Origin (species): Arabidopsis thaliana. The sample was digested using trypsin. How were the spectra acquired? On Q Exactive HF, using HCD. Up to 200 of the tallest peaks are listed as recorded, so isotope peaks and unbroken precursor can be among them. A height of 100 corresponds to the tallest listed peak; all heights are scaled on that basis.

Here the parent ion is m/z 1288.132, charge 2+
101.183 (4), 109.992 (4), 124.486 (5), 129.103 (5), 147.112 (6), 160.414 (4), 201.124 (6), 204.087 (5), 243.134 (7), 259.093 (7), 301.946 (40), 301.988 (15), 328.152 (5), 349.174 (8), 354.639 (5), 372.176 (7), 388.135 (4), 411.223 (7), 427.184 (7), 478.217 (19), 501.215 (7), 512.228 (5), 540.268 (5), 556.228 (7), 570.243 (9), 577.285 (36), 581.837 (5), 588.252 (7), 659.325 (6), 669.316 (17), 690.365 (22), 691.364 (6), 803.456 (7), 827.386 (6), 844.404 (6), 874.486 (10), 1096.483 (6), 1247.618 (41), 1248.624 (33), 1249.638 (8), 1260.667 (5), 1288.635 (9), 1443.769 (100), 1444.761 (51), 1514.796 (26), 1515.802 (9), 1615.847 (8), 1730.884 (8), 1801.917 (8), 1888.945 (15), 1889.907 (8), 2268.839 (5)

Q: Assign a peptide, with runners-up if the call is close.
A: IEEESVSADTAPSANSIALLVESDK, 99%

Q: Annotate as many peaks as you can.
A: y14 1443.769 | y14 iso1 1444.761 | y5 577.285 | y15 1514.796 | y6 690.365 | y4 478.217 | b6-H2O 669.316 | y19 1888.945 | y8 874.486 | y15 iso1 1515.802 | b5-H2O 570.243 | y17 1730.884 | y16 1615.847 | y18 1801.917 | y3 349.174 | b5 588.252 | y7 803.456 | b4 501.215 | b2 243.134 | b3 372.176 | internal EE 259.093 | b8-H2O 827.386 | y6 iso1 691.364 | y1 147.112 | internal SI 201.124 | y1-H2O 129.103 | internal EEE 388.135

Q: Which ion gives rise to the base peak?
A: The peak at m/z 1443.769 belongs to y14, i.e. the last 14 residues (PSANSIALLVESDK), charge 1+.

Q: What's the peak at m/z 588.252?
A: m/z 588.252 is b5: the first 5 residues (IEEES), charge 1+.

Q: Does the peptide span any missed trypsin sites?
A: None present.

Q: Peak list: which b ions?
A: b2, b3, b4 and b5.